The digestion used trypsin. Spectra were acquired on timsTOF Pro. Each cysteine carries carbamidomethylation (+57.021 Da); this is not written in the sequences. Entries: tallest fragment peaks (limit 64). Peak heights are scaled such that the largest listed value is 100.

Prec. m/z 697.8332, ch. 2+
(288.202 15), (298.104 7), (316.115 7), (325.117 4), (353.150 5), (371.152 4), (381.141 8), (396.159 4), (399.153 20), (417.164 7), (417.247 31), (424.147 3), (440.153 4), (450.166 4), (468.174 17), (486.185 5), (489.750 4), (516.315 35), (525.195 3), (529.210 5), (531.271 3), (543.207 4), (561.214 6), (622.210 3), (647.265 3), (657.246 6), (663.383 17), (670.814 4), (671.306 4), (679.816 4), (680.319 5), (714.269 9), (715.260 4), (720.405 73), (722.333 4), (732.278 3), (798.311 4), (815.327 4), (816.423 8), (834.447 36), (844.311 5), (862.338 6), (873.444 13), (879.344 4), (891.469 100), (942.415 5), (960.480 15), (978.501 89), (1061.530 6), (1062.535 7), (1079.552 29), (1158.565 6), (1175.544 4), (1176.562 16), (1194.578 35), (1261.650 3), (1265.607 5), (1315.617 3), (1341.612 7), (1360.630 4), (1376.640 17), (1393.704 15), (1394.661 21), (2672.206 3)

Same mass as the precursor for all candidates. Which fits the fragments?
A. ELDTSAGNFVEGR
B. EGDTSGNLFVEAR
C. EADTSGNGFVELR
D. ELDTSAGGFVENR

Answer: C

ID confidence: secure, 99%
Fragment annotation:
288.20,y2
298.10,b3-H2O
316.12,b3
399.15,b4-H2O
417.16,b4
417.25,y3
486.19,b5-H2O
489.75,y9²⁺
516.32,y4
531.27,y10-H2O²⁺
543.21,b6-H2O
561.21,b6
657.25,b7-H2O
663.38,y5
714.27,b8-H2O
715.26,b8-NH3
720.41,y6
732.28,b8
834.45,y7
879.34,b9
891.47,y8
960.48,y9-H2O
978.50,y9
1061.53,y10-H2O
1062.54,y10-NH3
1079.55,y10
1176.56,y11-H2O
1194.58,y11
1265.61,y12
1394.66,p